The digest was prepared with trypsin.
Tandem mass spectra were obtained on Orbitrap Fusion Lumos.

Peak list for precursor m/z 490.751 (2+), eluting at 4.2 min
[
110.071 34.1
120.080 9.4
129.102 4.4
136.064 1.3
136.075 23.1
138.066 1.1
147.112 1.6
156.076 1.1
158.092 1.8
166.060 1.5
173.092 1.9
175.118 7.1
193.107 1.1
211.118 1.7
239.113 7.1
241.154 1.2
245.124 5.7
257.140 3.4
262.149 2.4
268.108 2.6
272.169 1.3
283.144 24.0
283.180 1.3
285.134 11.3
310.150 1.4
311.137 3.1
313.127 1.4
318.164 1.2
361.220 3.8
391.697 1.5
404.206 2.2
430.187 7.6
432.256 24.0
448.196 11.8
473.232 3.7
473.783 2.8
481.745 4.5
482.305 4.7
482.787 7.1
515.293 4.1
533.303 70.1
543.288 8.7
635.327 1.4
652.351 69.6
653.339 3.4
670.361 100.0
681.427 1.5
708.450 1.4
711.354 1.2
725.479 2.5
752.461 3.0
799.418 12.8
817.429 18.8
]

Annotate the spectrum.
* 175.118 = y1 +R
* 262.149 = y2 +S
* 361.220 = y3 +V
* 432.256 = y4 +A
* 533.303 = y5 +T
* 670.361 = y6 +H
* 817.429 = y7 +F
* 311.137 = b2 +YF
* 448.196 = b3 +H
* 158.092 = y1-17
* 245.124 = y2-17
* 515.293 = y5-18
* 652.351 = y6-18
* 653.339 = y6-17
* 799.418 = y7-18
* 430.187 = b3-18
* 283.144 = a2
* 481.745 = parent-18^2
* 173.092 = int. TA
* 211.118 = int. HT-28
* 239.113 = int. HT
* 257.140 = int. FH-28
* 285.134 = int. FH
* 310.150 = int. HTA
* 110.071 = immonium H
* 120.080 = immonium F
* 136.075 = immonium Y

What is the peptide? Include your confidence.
{"YFHTAVSR": "99%"}